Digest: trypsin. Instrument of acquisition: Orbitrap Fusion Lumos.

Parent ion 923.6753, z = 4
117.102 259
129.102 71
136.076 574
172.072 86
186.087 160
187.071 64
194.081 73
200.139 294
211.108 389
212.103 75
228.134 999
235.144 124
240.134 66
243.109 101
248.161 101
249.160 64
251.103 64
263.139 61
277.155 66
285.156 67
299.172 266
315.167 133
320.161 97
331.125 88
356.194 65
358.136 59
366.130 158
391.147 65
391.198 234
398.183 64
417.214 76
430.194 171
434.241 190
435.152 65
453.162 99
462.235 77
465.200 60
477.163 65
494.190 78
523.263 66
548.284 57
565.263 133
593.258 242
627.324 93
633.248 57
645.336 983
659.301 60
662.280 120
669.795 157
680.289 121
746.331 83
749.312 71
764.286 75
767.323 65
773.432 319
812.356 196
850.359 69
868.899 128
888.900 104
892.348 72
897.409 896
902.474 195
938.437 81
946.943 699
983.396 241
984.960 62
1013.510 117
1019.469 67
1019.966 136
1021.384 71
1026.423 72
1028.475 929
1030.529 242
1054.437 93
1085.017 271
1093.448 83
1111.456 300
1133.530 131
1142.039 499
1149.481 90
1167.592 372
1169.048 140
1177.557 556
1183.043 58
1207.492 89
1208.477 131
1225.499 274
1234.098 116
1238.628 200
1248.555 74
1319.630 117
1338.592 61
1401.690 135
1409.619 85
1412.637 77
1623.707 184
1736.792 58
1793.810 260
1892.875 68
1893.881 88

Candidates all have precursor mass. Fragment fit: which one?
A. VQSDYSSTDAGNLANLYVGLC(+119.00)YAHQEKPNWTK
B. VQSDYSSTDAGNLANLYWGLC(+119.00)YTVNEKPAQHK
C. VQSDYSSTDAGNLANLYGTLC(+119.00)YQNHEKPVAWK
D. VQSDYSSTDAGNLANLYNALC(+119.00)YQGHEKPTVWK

Option A.

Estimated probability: 90%
Identified fragments:
ion	m/z
y2	248.161
y3	434.241
y4	548.284
y5	645.336
y6	773.432
y7	902.474
y8	1030.529
y9	1167.592
y10	1238.628
y11	1401.690
y12	1623.707
y12++	812.356
y13	1736.792
y13++	868.899
y14	1793.810
y14++	897.409
y15	1892.875
y15++	946.943
y16++	1028.475
y17++	1085.017
y18++	1142.039
y19++	1177.557
y20++	1234.098
y22++	1319.630
b2	228.134
b3	315.167
b4	430.194
b5	593.258
b6	680.289
b7	767.323
b9	983.396
b10	1054.437
b11	1111.456
b12	1225.499
b13	1338.592
b14	1409.619
y1-H2O	129.102
y3-NH3	417.214
y5-H2O	627.324
y8-NH3	1013.510
y14-NH3++	888.900
y15-NH3++	938.437
y16-H2O++	1019.469
y16-NH3++	1019.966
y18-NH3++	1133.530
y19-NH3++	1169.048
b2-NH3	211.108
b6-H2O	662.280
b7-H2O	749.312
b8-H2O	850.359
b11-H2O	1093.448
b12-H2O	1207.492
b12-NH3	1208.477
a2	200.139
a5	565.263
internal-GN	172.072
internal-AN	186.087
internal-DA	187.071
internal-PN	212.103
internal-YV-CO	235.144
internal-AGN	243.109
internal-LY-CO	249.160
internal-YS	251.103
internal-YV	263.139
internal-LY	277.155
internal-GNL	285.156
internal-NLA	299.172
internal-YVG	320.161
internal-QSD	331.125
internal-AGNL	356.194
internal-DAGN	358.136
internal-SDY	366.130
internal-SSTD	391.147
internal-NLY	391.198
internal-PNW	398.183
internal-SDYS	453.162
internal-ANLY	462.235
internal-QSDY	494.190
internal-HQEK	523.263
imm. Y	136.076
y15 isotope	1893.881